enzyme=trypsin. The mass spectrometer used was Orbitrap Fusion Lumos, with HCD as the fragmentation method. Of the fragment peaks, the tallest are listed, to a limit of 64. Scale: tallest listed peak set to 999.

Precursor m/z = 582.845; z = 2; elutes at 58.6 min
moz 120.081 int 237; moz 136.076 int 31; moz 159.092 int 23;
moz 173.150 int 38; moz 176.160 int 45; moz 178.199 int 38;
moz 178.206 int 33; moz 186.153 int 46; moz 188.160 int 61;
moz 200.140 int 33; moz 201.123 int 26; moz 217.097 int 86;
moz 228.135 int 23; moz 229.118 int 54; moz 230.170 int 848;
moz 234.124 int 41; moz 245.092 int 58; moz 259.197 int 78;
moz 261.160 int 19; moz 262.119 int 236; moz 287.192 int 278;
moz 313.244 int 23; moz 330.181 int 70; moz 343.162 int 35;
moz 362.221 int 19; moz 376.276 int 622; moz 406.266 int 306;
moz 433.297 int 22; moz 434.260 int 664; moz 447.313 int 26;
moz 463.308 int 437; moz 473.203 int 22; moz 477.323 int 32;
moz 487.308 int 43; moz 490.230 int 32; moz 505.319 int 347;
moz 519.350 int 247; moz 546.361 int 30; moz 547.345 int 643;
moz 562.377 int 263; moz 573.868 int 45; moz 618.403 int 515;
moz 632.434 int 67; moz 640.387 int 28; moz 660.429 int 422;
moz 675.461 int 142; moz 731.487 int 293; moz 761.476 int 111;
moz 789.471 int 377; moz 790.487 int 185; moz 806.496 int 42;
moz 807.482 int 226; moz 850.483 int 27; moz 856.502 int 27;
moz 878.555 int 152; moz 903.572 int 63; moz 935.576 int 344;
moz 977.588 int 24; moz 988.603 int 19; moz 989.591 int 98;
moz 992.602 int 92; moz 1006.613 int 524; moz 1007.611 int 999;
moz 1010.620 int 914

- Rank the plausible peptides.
  FNIDLVSK[TMT6plex]
P(correct): 0.99

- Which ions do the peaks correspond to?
  376.276: y1 +K[TMT6plex], 463.308: y2 +S, 562.377: y3 +V, 675.461: y4 +L, 790.487: y5 +D, 903.572: y6 +I, 262.119: b2 +FN, 490.230: b4 +ID, 245.092: b2-NH3, 473.203: b4-NH3, 234.124: a2, 120.081: Imm-F, 230.170: whole tag

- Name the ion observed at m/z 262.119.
  m/z: 262.119 | Ion: b2 | Description: the first 2 residues (FN), charge 1+

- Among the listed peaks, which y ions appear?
  y1, y2, y3, y4, y5 and y6.

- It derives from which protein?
  Rab proteins geranylgeranyltransferase component A 1 (Chm, Q9QXG2), residues 239 to 246 (not unique: other genes encoding it, 1).

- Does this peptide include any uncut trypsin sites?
  None were missed.